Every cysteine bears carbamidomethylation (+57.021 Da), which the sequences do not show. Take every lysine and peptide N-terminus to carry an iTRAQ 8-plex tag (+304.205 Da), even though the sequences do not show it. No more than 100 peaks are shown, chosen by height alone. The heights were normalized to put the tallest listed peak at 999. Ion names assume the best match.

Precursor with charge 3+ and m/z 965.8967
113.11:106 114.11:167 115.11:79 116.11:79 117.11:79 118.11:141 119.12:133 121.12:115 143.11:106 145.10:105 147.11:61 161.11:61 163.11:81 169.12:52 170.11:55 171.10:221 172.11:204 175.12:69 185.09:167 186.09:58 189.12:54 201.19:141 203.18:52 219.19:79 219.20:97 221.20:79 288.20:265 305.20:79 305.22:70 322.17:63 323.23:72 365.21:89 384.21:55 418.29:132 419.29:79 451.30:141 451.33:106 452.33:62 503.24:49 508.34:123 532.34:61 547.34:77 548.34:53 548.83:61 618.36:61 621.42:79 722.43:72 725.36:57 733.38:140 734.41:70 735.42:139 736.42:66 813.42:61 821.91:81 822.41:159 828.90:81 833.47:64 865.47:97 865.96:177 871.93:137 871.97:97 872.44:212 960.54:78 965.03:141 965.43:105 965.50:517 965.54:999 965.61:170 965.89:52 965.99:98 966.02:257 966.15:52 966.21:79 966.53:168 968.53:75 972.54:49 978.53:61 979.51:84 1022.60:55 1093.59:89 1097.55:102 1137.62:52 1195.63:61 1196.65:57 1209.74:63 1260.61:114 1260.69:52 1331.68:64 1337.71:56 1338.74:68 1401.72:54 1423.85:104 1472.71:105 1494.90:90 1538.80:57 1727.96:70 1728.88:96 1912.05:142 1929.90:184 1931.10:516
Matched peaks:
  114.11 reporter
  118.11 reporter
  119.12 reporter
  508.34 y(2)
  121.12 reporter
  113.11 reporter
  1423.85 b(7)
  1494.90 b(8)
  115.11 reporter
  117.11 reporter
  621.42 y(3)
  116.11 reporter
  833.47 b(10) 2+
  1209.74 b(5)
  548.83 b(4) 2+
  1401.72 y(10)
Matches:
- KTEEITLAGNM(+15.99)LSFDIGK (confidence 90%)
Molecular formula: C107[13C]21H215N30[15N]3O39S
Theoretical neutral mass: 2894.6191 Da
Explained intensity: 14%
Precursor neutral mass: 2894.668 Da
Residues whose order the peaks leave open: K1-E4, T6-L7, G9-N10, M11-D15, G17-K18

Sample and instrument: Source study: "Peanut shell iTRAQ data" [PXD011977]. Sample: Arachis hypogaea. Sample conditions: run type: fraction series; material: shell; extract: high-pH reversed-phase peptide fraction; itraq channels: mixed treatment conditions. Proteins were subjected to digestion with trypsin. Mass spectrometer: TripleTOF 5600.